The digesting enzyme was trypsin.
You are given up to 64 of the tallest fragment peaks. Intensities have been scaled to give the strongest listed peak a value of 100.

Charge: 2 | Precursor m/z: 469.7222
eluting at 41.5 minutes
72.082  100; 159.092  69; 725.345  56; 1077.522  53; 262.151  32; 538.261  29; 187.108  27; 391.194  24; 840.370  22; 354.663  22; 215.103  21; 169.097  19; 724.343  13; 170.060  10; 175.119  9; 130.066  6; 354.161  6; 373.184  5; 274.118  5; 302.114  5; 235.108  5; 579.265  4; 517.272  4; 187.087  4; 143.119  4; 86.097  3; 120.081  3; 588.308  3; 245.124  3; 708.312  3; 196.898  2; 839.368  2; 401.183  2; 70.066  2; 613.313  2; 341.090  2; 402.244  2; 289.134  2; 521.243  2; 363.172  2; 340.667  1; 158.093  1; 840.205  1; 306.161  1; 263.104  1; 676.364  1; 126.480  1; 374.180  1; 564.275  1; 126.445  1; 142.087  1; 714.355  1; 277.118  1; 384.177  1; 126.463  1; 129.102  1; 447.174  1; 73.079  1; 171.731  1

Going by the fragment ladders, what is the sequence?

The 2+ precursor ion, m/z 469.7222, has neutral mass 937.430 Da.

We read the y series from the C-terminus, starting from water plus a proton (19.018):
y1 175.119: +156.101 = R
y2 262.151: +87.032 = S
y3 391.194: +129.043 = E
y4 538.261: +147.067 = F
y5 724.343: +186.082 = W
y6 839.368: +115.025 = D
The last y ion falls 99.07 short of MH+, which corresponds to V

b series (read from the N-terminus; start 1.007, a proton):
b2 215.103: +214.096 = a gap that may be D + V (this step gives no order)
b3 401.183: +186.080 = W

Result: VDWFESR, 937.429 Da (calculated).

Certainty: 0.99
Labelled peaks: immonium V at 72.082; immonium W at 159.092; y2 at 262.151; y4 at 538.261; a2 at 187.108; y3 at 391.194; b2 at 215.103; y5 at 724.343; y1 at 175.119; y5-17(2+) at 354.161; a3 at 373.184; internal DW-28 at 274.118; internal DW at 302.114; immonium F at 120.081; y2-17 at 245.124; y6 at 839.368; b3 at 401.183; y1-17 at 158.093; internal FE at 277.118